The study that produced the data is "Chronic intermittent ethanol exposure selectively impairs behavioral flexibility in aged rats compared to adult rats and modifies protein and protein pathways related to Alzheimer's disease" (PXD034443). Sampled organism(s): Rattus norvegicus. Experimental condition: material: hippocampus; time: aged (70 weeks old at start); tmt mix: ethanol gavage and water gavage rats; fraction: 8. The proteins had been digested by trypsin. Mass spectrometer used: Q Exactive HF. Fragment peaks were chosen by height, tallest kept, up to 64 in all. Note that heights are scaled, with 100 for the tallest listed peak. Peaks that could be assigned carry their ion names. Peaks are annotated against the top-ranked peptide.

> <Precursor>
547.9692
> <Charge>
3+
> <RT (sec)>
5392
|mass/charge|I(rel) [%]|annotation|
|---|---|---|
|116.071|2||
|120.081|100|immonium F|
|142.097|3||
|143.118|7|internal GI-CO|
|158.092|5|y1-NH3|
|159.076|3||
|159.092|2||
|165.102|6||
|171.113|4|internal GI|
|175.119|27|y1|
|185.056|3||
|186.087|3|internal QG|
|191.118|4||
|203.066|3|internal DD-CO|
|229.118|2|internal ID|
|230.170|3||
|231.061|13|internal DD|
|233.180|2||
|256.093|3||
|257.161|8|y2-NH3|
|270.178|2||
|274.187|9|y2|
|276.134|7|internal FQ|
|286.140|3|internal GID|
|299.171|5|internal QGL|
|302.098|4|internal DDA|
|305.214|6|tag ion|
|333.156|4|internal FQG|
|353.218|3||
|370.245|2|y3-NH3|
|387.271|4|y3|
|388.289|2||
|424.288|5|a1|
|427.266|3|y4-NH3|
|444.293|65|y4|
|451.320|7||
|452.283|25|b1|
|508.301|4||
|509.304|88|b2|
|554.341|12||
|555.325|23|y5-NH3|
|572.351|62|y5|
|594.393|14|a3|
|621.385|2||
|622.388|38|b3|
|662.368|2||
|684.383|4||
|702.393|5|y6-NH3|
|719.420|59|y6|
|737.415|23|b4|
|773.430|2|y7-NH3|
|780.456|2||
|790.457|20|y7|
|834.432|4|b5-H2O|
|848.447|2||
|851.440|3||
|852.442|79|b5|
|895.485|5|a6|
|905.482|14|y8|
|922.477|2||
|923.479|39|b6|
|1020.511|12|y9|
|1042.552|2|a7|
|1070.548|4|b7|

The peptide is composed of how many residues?
Number of residues: 12.

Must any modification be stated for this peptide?
Yes, the peptide is modified: a TMTpro tag on the N-terminus.

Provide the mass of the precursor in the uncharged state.
By the relation M = (m/z − 1.00728) × 3, M is 1640.886 Da.

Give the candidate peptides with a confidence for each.
1. [TMTpro]-FGIDDAFQGLVR - confident, 99%

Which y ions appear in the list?
y1, y2, y3, y4, y5, y6, y7, y8 and y9.